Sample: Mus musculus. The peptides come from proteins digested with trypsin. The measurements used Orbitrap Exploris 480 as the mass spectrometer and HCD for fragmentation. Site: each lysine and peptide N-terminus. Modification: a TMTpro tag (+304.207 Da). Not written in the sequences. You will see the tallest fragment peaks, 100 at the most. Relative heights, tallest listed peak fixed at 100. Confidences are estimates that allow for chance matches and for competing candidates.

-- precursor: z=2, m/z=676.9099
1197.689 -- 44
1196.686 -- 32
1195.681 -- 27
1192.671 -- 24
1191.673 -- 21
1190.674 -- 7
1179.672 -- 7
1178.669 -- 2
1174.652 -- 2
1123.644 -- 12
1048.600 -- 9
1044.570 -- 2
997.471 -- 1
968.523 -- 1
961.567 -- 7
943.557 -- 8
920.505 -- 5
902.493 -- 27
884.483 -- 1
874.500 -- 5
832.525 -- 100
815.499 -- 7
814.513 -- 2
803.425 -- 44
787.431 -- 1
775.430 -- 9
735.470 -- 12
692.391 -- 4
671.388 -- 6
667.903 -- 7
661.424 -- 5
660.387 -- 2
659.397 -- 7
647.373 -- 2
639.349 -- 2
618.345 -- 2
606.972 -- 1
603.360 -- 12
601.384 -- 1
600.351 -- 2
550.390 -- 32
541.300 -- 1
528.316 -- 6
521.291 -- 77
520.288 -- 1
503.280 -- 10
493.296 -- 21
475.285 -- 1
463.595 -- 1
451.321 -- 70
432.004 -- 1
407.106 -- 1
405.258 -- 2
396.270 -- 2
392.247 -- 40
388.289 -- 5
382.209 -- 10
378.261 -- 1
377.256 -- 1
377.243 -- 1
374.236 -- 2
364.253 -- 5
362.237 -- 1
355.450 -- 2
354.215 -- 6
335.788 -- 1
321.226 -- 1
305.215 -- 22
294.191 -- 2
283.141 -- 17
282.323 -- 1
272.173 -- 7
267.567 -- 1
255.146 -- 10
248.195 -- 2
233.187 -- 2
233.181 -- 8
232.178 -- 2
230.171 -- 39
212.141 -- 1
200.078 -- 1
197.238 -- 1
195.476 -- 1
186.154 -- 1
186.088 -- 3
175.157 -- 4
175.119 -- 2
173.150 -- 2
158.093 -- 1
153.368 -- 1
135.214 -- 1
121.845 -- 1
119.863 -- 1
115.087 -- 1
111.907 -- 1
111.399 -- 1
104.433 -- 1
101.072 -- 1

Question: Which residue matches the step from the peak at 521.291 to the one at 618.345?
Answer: The gap amounts to 97.054; the matching residue is proline (P) at residue mass 97.053.

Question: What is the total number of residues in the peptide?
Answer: Length: 7 residues.

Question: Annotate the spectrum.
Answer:
- 451.321: y1
- 550.390: y2
- 735.470: y4
- 832.525: y5
- 961.567: y6
- 392.247: b1
- 521.291: b2
- 618.345: b3
- 803.425: b5
- 902.493: b6
- 661.424: y3-NH3
- 815.499: y5-NH3
- 943.557: y6-H2O
- 503.280: b2-H2O
- 884.483: b6-H2O
- 364.253: a1
- 493.296: a2
- 775.430: a5
- 874.500: a6
- 667.903: parent-H2O++
- 158.093: int. GQ-CO
- 186.088: int. GQ
- 283.141: int. PGQ
- 382.209: int. PGQV
- 101.072: imm(Q)
- 305.215: tag ion

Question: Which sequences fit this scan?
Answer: SEPGQVK
Assignment confidence: 0.98

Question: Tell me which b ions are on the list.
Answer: b1, b2, b3, b5 and b6.